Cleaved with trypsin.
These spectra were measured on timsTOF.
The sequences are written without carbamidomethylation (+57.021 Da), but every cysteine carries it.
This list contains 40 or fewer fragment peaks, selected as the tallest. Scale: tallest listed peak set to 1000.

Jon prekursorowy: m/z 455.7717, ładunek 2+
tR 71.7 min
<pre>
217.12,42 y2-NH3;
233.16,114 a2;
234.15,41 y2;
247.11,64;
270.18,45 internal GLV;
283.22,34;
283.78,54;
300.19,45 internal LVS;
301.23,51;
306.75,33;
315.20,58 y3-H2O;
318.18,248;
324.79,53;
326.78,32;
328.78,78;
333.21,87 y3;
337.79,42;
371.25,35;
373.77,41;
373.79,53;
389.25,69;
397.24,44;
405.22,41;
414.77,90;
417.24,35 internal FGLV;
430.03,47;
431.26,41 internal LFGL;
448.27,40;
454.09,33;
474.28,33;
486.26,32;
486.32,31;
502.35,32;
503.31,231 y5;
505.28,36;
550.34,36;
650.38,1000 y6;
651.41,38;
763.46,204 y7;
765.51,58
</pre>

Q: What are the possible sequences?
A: FLFGLVSK
Assignment confidence: 99%
Close rivals: -

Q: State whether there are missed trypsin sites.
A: None were missed.

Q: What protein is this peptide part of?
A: NACHT, LRR and PYD domains-containing protein 5 (NLRP5, Q647I9), residues 537 to 544.